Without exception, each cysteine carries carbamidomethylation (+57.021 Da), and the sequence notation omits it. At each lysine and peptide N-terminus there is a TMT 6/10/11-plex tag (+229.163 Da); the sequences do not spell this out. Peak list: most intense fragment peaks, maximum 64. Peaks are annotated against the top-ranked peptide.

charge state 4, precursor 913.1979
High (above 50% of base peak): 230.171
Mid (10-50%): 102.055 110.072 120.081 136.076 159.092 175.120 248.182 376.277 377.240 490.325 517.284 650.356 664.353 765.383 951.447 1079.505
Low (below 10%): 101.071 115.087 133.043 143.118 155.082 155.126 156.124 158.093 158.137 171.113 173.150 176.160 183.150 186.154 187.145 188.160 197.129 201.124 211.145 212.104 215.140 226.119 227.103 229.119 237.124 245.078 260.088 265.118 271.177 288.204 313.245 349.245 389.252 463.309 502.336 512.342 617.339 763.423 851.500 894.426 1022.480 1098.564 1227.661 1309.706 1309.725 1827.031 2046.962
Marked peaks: {"y1 +R": 175.120, "y2 +I": 288.204, "y3 +T": 389.252, "y4 +L": 502.336, "y7 +SYV": 851.500, "y9 +SC": 1098.564, "b1 +F": 377.240, "b2 +L": 490.325, "b3 +C": 650.356, "b4 +D": 765.383, "b5 +E": 894.426, "b6 +G": 951.447, "b7 +A": 1022.480, "b8 +G": 1079.505, "y1-NH3": 158.093, "y2-NH3": 271.177, "a1": 349.245, "internal SGD": 260.088, "immonium E": 102.055, "immonium F": 120.081, "immonium C(cam)": 133.043, "immonium Y": 136.076, "intact tag": 230.171}
Top candidate: FLCDEGAGISGDYIDRVDEPLSCSYVLTIR
Confidence: 90%
Elemental formula: C156[13C]4H250N39[15N]O53S2; Calculated monoisotopic mass: 3648.7643 Da; Bond coverage: 14 of 29; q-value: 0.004; Taxon: Homo sapiens; Precursor neutral mass: 3648.762 Da; Stretches of unproven order: I9-L21, S22-C23, S24-V26

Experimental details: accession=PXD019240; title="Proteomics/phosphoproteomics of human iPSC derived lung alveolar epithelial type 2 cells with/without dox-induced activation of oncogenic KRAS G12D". The analysed material came from Homo sapiens. Recorded for this sample: strain: iPSC line with NKX2-1 GFP and SFTPC tdTomato reporters; material: iPSC-derived alveolar epithelial type 2 cells; genotype: doxycycline-inducible KRAS G12D in AAVS1; extract: whole proteome; tmt mix: doxycycline vs vehicle. The peptides come from proteins digested with trypsin. The mass spectrometer was Q Exactive HF-X. These are deconvoluted peaks, so an ion of higher charge, the precursor included, can appear at its 1+ m/z.